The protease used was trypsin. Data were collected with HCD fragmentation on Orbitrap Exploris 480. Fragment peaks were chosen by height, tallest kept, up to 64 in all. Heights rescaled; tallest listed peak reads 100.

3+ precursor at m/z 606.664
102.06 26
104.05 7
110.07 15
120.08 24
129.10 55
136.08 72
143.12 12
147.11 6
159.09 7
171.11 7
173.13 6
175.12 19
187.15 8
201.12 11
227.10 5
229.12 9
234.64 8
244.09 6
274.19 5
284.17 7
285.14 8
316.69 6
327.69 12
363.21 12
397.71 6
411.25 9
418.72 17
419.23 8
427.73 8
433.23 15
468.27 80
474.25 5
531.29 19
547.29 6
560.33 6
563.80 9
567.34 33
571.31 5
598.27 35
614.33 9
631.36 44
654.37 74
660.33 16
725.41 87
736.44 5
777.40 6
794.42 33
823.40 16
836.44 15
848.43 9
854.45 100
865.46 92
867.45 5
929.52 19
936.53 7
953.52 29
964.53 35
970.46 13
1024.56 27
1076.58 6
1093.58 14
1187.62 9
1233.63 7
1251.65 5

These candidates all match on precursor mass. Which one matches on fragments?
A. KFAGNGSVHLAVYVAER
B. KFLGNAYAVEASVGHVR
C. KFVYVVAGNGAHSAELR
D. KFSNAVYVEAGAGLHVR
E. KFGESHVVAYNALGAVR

The answer is B. Counting the matched b and y ions gives 1 for A, 26 for B, 2 for C, 3 for D and 2 for E.

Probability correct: 0.99
Fragment ions:
y1	175.12
y2	274.19
y3	411.25
y4	468.27
y4^2	234.64
y5	567.34
y5^2	284.17
y6	654.37
y6^2	327.69
y7	725.41
y7^2	363.21
y8	854.45
y8^2	427.73
y9	953.52
y10	1024.56
y11	1187.62
b5	560.33
b6	631.36
b7	794.42
b7^2	397.71
b8	865.46
b8^2	433.23
b9	964.53
b10	1093.58
b10^2	547.29
b12	1251.65
y8-H2O	836.44
y8-H2O^2	418.72
b6-NH3	614.33
b7-NH3	777.40
b8-NH3	848.43
b12-H2O	1233.63
int(LG-CO)	143.12
int(LG)	171.11
int(VE-CO)	201.12
int(VE)	229.12
Imm-E	102.06
Imm-H	110.07
Imm-F	120.08
Imm-Y	136.08